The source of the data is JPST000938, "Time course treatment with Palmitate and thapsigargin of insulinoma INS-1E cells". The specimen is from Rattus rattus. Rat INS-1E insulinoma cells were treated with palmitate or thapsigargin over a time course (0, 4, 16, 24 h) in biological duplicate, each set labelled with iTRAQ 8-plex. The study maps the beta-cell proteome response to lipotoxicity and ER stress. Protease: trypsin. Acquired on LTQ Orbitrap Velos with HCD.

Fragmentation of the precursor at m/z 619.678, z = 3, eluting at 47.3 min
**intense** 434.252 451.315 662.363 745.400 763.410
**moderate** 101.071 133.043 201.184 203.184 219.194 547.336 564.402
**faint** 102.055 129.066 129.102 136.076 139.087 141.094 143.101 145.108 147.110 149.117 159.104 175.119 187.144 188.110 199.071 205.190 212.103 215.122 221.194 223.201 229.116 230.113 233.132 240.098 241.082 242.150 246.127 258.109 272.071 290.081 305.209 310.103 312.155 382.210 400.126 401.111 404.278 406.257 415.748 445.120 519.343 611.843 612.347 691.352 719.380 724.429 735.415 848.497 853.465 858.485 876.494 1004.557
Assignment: [iTRAQ8plex]-ELDTIQEC[Carbamidomethyl]IK[iTRAQ8plex]
Conf.: near certain, 99%
Modified residues: an iTRAQ 8-plex tag on the N-terminus, carbamidomethylation on C8 and an iTRAQ 8-plex tag on K10
Formula: C66[13C]14H137N19[15N]2O26S
Explained intensity: 64%
Backbone bonds with an ion: 9 of 9
Interpreted peaks:
451.315 y1 +K[iTRAQ8plex]
564.402 y2 +I
724.429 y3 +C[Carbamidomethyl]
853.465 y4 +E
434.252 b1 +[iTRAQ8plex]-E
547.336 b2 +L
662.363 b3 +D
763.410 b4 +T
876.494 b5 +I
1004.557 b6 +Q
745.400 b4-H2O
858.485 b5-H2O
406.257 a1
519.343 a2
735.415 a4
848.497 a5
229.116 int LD
230.113 int QE-CO
240.098 int QE-H2O
242.150 int IQ
258.109 int QE
272.071 int EC[Carbamidomethyl]-H2O
290.081 int EC[Carbamidomethyl]
101.071 imm. Q
102.055 imm. E
133.043 imm. C(cam)
305.209 whole tag